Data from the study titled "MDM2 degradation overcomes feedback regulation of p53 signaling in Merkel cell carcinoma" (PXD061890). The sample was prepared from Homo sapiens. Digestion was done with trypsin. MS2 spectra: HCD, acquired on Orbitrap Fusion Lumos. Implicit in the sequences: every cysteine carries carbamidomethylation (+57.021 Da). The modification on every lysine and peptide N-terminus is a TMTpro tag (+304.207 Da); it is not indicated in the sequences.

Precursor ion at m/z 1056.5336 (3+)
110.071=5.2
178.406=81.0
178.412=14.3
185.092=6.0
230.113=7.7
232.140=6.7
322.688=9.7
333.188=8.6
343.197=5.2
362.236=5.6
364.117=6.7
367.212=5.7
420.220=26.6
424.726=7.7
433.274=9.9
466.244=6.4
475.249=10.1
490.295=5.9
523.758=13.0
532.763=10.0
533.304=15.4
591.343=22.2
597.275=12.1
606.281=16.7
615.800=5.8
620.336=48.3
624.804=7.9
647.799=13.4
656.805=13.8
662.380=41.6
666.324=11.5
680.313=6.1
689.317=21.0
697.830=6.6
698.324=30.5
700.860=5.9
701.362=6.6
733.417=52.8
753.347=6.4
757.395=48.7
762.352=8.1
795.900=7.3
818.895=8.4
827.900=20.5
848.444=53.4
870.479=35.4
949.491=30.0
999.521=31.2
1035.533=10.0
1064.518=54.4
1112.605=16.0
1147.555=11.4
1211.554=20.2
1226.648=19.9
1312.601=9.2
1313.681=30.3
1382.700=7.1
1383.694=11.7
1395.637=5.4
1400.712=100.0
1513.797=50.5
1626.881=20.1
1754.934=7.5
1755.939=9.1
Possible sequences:
1. GAGTAADTDM[Oxidation]TTQLISSNLELHSLSTGR [0.99]
Mods: oxidation on M10
Calculated monoisotopic mass: 3166.5737 Da
Cleavages seen: 26 of 27
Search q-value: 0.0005
Source protein: Proteasome subunit beta type-7 (PSMB7, Q99436)
Position in protein: 88-115
Species: Homo sapiens
Specificity: one end was not made by the enzyme
Order not shown by the fragments: G27-R28
Ion assignments: 232.14 (y2), 333.19 (y3), 420.22 (y4), 533.30 (y5), 620.34 (y6), 757.40 (y7), 870.48 (y8), 999.52 (y9), 1112.61 (y10), 1226.65 (y11), 1313.68 (y12), 1400.71 (y13), 700.86 (y13²⁺), 1513.80 (y14), 1626.88 (y15), 1754.93 (y16), 362.24 (b1), 433.27 (b2), 490.30 (b3), 591.34 (b4), 662.38 (b5), 733.42 (b6), 848.44 (b7), 949.49 (b8), 1064.52 (b9), 1211.55 (b10), 1312.60 (b11), 1382.70 (y13-H2O), 1383.69 (y13-NH3), 1147.56 (b10-CH4SO), 1395.64 (b12-H2O), 230.11 (TQ internal), 343.20 (TQL internal), 364.12 (TDM[Oxidation] internal), 110.07 (imm(H)), 701.36 (y13²⁺ isotope), 1755.94 (y16 isotope)